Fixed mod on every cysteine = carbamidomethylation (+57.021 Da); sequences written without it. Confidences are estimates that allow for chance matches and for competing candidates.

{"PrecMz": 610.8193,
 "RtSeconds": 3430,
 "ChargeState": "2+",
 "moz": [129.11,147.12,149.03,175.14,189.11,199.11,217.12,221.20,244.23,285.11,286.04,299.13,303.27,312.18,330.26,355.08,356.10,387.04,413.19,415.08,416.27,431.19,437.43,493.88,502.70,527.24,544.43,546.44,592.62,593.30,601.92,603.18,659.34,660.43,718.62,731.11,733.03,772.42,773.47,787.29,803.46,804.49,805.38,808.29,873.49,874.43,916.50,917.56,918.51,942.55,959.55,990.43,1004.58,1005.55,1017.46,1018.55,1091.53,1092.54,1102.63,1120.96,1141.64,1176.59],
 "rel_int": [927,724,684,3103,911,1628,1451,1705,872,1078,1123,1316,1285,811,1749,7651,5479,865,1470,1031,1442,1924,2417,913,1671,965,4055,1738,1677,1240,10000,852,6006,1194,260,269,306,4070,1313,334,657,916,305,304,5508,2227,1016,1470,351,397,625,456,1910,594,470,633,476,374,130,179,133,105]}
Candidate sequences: {"ESMTLDQLKR": "high, 99%"}
Modified residues: none | Elemental formula: C50H89N15O18S | Monoisotopic mass: 1219.6231 Da | Precursor mass error: +0.8 ppm | Intensity explained: 60% | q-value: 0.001 | Taxon: Danio rerio | Cleavage: one end was not made by the enzyme
Peaks accounted for:
- 175.14: y1 +R
- 303.27: y2 +K
- 416.27: y3 +L
- 544.43: y4 +Q
- 659.34: y5 +D
- 772.42: y6 +L
- 387.04: y6^2
- 873.49: y7 +T
- 437.43: y7^2
- 1004.58: y8 +M
- 1091.53: y9 +S
- 546.44: y9^2
- 217.12: b2 +ES
- 805.38: b7
- 493.88: y8-H2O^2
- 199.11: b2-H2O
- 431.19: b4-H2O
- 787.29: b7-H2O
- 189.11: a2
- 1018.55: a9
- 330.26: y5^2 or b3-H2O
- 601.92: precursor-H2O^2
- 660.43: y5 13C
- 773.47: y6 13C
- 874.43: y7 13C
- 1005.55: y8 13C
- 1092.54: y9 13C

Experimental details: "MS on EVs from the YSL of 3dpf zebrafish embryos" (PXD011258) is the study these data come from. The sample analysed here came from Danio rerio. Sample conditions: material: extracellular vesicles. The digest was prepared with trypsin. Peptides were fragmented with HCD and the spectra were recorded on LTQ Orbitrap. Fragment masses are of low resolution, good to about 0.5 m/z.